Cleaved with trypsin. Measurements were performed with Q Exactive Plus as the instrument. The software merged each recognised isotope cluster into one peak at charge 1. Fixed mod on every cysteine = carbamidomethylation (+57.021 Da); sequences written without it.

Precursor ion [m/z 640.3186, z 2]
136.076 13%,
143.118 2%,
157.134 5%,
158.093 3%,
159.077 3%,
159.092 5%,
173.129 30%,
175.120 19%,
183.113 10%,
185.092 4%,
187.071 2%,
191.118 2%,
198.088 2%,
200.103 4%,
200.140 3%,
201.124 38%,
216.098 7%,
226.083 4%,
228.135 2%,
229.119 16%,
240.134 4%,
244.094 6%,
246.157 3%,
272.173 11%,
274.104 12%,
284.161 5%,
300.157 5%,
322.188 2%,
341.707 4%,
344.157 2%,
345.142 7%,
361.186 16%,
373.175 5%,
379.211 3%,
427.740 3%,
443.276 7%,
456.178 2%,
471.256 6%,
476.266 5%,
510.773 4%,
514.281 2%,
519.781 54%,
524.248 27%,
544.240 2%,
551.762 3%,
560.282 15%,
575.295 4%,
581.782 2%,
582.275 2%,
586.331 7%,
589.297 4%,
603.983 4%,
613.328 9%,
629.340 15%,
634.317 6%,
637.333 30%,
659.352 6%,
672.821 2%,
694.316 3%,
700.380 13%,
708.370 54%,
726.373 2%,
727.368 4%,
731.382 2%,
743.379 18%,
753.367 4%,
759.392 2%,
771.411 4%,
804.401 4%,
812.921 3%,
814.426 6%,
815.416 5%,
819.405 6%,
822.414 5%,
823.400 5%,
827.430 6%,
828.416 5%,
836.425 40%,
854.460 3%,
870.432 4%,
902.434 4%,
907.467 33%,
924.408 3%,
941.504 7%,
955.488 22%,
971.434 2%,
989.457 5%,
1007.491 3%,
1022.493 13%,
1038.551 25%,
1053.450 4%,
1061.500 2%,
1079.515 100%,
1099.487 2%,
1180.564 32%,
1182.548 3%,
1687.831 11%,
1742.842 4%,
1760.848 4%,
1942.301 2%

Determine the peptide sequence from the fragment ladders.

A precursor at m/z 640.3186 with charge 2+ means a neutral mass of 1278.623 Da.

We read the y series from the C-terminus, starting from water plus a proton (19.018):
y1 175.120: +156.102 = R
y(n) 361.186: +186.066 = a gap that could be W, or A + D, or E + G
y(n) 524.248: +163.062 = Y
y(n) 637.333: +113.085 = L/I
y(n) 708.370: +71.037 = A
y(n) 836.425: +128.055 = Q
y(n) 907.467: +71.042 = A
y(n) 1022.493: +115.026 = D
y(n) 1079.515: +57.022 = G
y(n) 1180.564: +101.049 = T
Between the last y ion and the whole peptide (MH+): 99.07 = V

b series, reading in from the N-terminus, initial value a proton (1.007):
b2 201.124: +200.117 = a gap that could be L/I + S, or T + V
b4 373.175: +172.051 = a gap that could be D + G

Together the steps give VTGDAQALY<gap 186.066>R, with each open stretch written as its mass. Mass does not tell L from I, so L stands for either.

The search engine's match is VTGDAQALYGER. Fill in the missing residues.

- GE: calculated 186.064, observed 186.066
The peptide's calculated mass is 1278.620 Da.

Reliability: very high, 99%
Ions assigned: 136.076 (Imm-Y); 158.093 (y1-NH3); 159.077 (int(TG)); 173.129 (a2); 175.120 (y1); 183.113 (b2-H2O); 187.071 (int(DA)); 200.103 (int(AQ)); 201.124 (b2); 240.134 (b3-H2O); 244.094 (int(GDA)); 274.104 (int(TGD)); 344.157 (y3-NH3); 345.142 (int(TGDA)); 361.186 (y3); 373.175 (b4); 524.248 (y4); 581.782 (y11-H2O++); 582.275 (y11-NH3++); 637.333 (y5); 708.370 (y6); 819.405 (y7-NH3); 836.425 (y7); 902.434 (b9-NH3); 907.467 (y8); 1022.493 (y9); 1061.500 (y10-H2O); 1079.515 (y10); 1180.564 (y11)